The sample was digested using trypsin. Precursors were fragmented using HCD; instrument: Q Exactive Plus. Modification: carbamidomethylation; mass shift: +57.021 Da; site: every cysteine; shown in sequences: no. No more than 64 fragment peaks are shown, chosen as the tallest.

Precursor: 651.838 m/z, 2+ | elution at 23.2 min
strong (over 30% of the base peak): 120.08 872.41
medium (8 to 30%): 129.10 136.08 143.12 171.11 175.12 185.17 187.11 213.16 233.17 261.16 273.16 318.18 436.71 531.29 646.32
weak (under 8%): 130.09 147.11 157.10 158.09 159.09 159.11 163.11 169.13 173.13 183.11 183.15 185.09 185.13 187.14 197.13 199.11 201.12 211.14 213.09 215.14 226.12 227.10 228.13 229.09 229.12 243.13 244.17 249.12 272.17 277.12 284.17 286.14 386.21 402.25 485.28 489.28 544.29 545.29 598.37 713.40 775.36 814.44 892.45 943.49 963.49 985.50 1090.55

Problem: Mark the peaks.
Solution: 175.12 = y1+ +R, 402.25 = y3+ +NL, 531.29 = y4+ +E, 646.32 = y5+ +D, 775.36 = y6+ +E, 872.41 = y7+ +P, 436.71 = y7++, 985.50 = y8+ +L, 171.11 = b2+ +GL, 318.18 = b3+ +F, 158.09 = y1-NH3+, 143.12 = a2+, 183.15 = internal-LP-CO, 199.11 = internal-PE-CO, 211.14 = internal-LP, 227.10 = internal-PE, 228.13 = internal-NL, 233.17 = internal-LF-CO, 261.16 = internal-LF, 120.08 = immonium F

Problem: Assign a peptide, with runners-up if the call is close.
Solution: GLFLPEDENLR, firm

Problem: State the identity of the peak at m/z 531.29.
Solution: Identity of m/z 531.29: y4+ - the last 4 residues (ENLR), charge 1+.

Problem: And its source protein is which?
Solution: Aspartyl/asparaginyl beta-hydroxylase (ASPH, Q12797), residues 610 to 620.

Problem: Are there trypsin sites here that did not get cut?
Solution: None.